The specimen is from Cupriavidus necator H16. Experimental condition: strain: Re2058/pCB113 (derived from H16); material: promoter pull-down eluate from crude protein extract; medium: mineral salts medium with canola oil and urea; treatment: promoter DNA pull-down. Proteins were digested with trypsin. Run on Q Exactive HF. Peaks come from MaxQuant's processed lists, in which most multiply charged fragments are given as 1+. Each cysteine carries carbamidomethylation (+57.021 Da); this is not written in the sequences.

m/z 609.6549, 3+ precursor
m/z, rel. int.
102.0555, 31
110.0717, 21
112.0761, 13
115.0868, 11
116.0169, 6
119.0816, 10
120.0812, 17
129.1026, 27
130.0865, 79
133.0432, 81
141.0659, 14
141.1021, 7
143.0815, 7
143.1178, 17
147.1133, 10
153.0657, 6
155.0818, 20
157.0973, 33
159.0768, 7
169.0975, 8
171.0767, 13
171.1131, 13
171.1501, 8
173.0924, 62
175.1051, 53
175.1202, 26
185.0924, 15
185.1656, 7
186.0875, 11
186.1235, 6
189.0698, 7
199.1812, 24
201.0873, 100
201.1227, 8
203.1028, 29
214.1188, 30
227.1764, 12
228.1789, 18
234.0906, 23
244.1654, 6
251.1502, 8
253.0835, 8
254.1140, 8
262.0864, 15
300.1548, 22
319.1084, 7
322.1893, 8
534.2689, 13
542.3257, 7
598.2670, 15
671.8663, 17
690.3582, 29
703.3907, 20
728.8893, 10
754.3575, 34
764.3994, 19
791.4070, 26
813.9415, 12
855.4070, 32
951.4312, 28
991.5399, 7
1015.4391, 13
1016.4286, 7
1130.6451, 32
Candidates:
1) AEVANPDGTLRPGQFVR (prob. 90%)
Mods: none; Calculated mass: 1825.9435 Da; Error: -0.3 ppm; Explained intensity: 28%
Annotated peaks:
m/z 102.06: immonium E
m/z 120.08: immonium F
m/z 173.09: a2
m/z 175.12: y1
m/z 201.09: b2
m/z 300.15: b3
m/z 671.87: y12²⁺
m/z 703.39: y6
m/z 728.89: y13²⁺
m/z 764.40: y14²⁺
m/z 813.94: y15²⁺
m/z 1130.65: y10